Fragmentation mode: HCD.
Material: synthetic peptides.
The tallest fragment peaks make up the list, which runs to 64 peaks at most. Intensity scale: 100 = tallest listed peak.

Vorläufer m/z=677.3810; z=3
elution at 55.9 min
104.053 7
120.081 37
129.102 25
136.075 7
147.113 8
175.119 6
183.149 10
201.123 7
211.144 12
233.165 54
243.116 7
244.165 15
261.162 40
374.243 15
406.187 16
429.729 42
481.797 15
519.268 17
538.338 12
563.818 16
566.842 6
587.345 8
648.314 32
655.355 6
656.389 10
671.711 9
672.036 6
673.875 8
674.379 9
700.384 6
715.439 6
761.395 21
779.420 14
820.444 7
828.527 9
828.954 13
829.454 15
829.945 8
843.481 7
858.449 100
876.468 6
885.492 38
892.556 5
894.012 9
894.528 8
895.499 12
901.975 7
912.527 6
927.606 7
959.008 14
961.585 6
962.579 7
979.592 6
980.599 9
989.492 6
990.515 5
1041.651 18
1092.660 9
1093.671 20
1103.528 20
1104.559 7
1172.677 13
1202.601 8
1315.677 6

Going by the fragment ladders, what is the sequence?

The neutral mass calculated from the precursor m/z 677.3810 and charge 3+ is 2029.121 Da.

y series, read from the C-terminus, starting from water plus a proton (19.018):
y1 175.119: +156.101 = R
y3 406.187: +231.068 = tentatively A + C(+57.02), order unknown
y4 519.268: +113.081 = L/I
y5 648.314: +129.046 = E
y6 761.395: +113.081 = L/I
y7 858.449: +97.054 = P
y8 989.492: +131.043 = M
y9 1103.528: +114.036 = N
y10 1202.601: +99.073 = V
y11 1315.677: +113.076 = L/I
Going from the last y ion to the whole peptide (MH+): 714.45 = a gap, not read here

Stepping through the b ions from the N-terminus, beginning from a proton (1.007):
b2 261.162: +260.155 = tentatively F + L/I, order unknown
b3 374.243: +113.081 = L/I
b5 587.345: +213.102 = tentatively N + V, order unknown
b6 715.439: +128.094 = K
b7 828.527: +113.088 = L/I
b8 927.606: +99.079 = V
b9 1041.651: +114.045 = N
b10 1172.677: +131.026 = M

Putting the steps together: <gap 260.155>L<gap 213.102>KLVNMPLEL<gap 231.068>R. This is not a full sequence. L stands for leucine or isoleucine, which have the same mass.

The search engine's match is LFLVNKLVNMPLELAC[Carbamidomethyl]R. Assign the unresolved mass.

LF accounts for the 260.155 gap (calc. 260.152).
VN accounts for the 213.102 gap (calc. 213.111).
AC[Carbamidomethyl] accounts for the 231.068 gap (calc. 231.068).
Peptide mass: 2029.122 Da (calculated).

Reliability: high
Fragment annotation:
175.119	y1
406.187	y3
519.268	y4
648.314	y5
761.395	y6
858.449	y7
429.729	y7(2+)
989.492	y8
1103.528	y9
1202.601	y10
1315.677	y11
779.420	y13(2+)
828.954	y14(2+)
885.492	y15(2+)
959.008	y16(2+)
261.162	b2
374.243	b3
587.345	b5
715.439	b6
828.527	b7
927.606	b8
1041.651	b9
1172.677	b10
820.444	y14-NH3(2+)
233.165	a2
671.711	parent-NH3(3+)
183.149	int PL-CO
211.144	int PL
104.053	immonium M
120.081	immonium F
829.454	y14(2+)+i